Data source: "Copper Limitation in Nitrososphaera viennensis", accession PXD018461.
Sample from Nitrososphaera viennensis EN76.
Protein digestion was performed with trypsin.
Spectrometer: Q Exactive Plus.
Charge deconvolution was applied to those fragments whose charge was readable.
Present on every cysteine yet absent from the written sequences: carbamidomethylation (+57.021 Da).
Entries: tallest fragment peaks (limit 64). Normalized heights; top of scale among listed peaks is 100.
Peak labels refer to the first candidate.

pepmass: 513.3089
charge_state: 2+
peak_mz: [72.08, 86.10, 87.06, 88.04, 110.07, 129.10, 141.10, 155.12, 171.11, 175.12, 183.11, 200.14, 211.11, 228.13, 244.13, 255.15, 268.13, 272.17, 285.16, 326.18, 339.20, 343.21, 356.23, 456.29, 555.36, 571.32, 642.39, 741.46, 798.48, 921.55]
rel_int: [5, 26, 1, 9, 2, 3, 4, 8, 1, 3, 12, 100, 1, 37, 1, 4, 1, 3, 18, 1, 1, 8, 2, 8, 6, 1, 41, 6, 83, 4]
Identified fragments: 175.12 -> y1, 272.17 -> y2, 343.21 -> y3, 456.29 -> y4, 555.36 -> y5, 642.39 -> y6, 741.46 -> y7, 798.48 -> y8, 228.13 -> b2, 285.16 -> b3, 255.15 -> y2-NH3, 326.18 -> y3-NH3, 211.11 -> b2-NH3, 268.13 -> b3-NH3, 87.06 -> a1, 200.14 -> a2, 171.11 -> IG internal, 244.13 -> GVS internal, 72.08 -> immonium V, 86.10 -> immonium L/I
First choice: NIGVSVIAPR [almost certain]
Molecular formula: C45H80N14O13
Theoretical neutral mass: 1024.6029 Da
Precursor mass error: +0.3 ppm
Share of listed intensity explained: 89%
Bonds covered: 8 of 9
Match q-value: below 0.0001
Protein match: Small ribosomal subunit protein uS17 (rps17p, A0A060HH64)
Protein's organism: Nitrososphaera viennensis
Measured neutral mass: 1024.603 Da
Order taken from the database: N1-I2